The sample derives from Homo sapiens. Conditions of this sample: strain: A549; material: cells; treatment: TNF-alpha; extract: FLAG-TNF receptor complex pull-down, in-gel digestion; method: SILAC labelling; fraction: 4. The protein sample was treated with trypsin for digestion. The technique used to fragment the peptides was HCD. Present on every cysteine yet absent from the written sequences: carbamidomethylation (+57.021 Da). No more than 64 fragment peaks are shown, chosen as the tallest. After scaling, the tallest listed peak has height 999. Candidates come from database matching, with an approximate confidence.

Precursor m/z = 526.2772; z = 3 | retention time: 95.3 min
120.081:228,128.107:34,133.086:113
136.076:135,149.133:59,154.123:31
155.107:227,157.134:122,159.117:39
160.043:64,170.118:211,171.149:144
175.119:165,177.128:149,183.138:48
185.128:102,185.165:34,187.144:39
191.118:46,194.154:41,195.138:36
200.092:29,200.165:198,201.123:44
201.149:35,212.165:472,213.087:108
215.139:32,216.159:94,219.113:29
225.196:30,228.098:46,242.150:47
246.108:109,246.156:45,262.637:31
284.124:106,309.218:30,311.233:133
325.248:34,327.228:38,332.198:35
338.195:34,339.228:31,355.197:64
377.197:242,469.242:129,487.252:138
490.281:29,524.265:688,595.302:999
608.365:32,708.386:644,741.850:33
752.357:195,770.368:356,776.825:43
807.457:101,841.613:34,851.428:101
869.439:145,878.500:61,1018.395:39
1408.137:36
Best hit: SGTLQPDAVLAFMAR (0.99)
Chemical formula: C69H113N19O21S | Mass error: +1.2 ppm | Organism: Homo sapiens | Measured neutral mass: 1575.810 Da | Stretches of unproven order: S1-T3, L4-Q5, P6-D7
Marked peaks: {"120.081": "F immonium", "157.134": "int LA-CO", "175.119": "y1", "185.128": "int LA", "187.144": "int TL-CO", "191.118": "int AF-CO", "213.087": "int PD", "215.139": "int TL", "219.113": "int AF", "228.098": "b3-H2O", "242.150": "int LQ", "246.108": "b3", "246.156": "y2", "262.637": "y4(2+)", "284.124": "int PDA", "332.198": "int LAF", "377.197": "y3", "469.242": "b5-H2O", "487.252": "b5", "524.265": "y4", "595.302": "y5", "708.386": "y6", "752.357": "b8-H2O", "770.368": "b8", "807.457": "y7", "851.428": "b9-H2O", "869.439": "b9", "878.500": "y8"}